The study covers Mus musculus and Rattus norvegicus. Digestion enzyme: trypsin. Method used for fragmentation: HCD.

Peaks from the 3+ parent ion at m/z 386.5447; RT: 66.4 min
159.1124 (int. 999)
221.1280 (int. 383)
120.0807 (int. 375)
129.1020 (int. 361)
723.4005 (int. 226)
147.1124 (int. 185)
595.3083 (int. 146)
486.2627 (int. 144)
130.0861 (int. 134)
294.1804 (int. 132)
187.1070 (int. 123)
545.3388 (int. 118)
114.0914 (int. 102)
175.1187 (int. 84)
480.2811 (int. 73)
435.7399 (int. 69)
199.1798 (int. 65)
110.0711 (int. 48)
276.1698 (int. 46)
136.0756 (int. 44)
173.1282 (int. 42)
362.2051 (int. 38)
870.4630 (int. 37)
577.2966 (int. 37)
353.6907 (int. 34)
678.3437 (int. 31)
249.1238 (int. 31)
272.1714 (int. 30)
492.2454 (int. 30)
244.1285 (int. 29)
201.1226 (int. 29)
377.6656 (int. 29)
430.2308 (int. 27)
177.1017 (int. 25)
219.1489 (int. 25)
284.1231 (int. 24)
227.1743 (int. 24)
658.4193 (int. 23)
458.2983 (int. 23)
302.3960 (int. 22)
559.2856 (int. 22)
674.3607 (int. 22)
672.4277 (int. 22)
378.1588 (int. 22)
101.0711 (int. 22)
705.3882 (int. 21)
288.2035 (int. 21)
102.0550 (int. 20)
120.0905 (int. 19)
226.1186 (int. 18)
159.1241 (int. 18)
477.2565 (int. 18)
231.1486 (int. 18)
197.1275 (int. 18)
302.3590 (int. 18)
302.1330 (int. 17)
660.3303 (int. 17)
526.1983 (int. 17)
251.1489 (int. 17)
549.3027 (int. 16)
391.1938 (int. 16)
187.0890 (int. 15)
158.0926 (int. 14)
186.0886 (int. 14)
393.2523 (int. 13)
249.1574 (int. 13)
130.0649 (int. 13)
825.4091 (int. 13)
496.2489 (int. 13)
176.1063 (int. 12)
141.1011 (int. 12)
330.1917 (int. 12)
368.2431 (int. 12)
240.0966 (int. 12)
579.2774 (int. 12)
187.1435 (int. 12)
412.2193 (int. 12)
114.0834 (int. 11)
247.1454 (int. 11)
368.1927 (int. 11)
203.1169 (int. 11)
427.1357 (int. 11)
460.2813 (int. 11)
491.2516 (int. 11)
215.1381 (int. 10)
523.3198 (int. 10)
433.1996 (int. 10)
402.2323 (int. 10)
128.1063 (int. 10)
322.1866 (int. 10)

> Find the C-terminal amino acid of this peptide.
The residue is lysine (K).

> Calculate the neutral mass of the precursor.
By the relation M = (m/z − 1.00728) × 3, M is 1156.612 Da.

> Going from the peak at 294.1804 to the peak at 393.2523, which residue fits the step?
The spacing comes out at 99.0719. That corresponds to valine (V), residue mass 99.0684.

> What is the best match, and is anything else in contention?
SVTFKDSVFK
Confidence: almost certain
Lower-ranked matches: none in contention

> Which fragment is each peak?
y1 (147.1124), y2 (294.1804), y3 (393.2523), y3 2+ (197.1275), y4 (480.2811), y5 (595.3083), y6 (723.4005), y6 2+ (362.2051), y7 (870.4630), y7 2+ (435.7399), y8 2+ (486.2627), b2 (187.1070), b6 (678.3437), y1-H2O (129.1020), y1-NH3 (130.0861), y2-H2O (276.1698), y5-H2O (577.2966), y6-H2O (705.3882), y6-NH3 2+ (353.6907), y8-H2O 2+ (477.2565), b6-H2O (660.3303), a2 (159.1124), internal-VT-CO (173.1282), internal-VT (201.1226), internal-VF-CO (219.1489), internal-TF-CO (221.1280), internal-KD (244.1285), internal-VF (247.1454), internal-TF (249.1238), internal-DSV-H2O (284.1231), internal-DSV (302.1330), internal-FKD (391.1938), internal-KDSV (430.2308), internal-TFKD (492.2454), immonium F (120.0807)

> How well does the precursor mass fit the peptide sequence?
The expected m/z is 386.5449, making the error -0.5 ppm.

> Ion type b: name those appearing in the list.
b2 and b6.

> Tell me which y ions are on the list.
y1, y2, y3, y4, y5, y6, y7 and y8.

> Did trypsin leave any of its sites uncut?
1: after K5.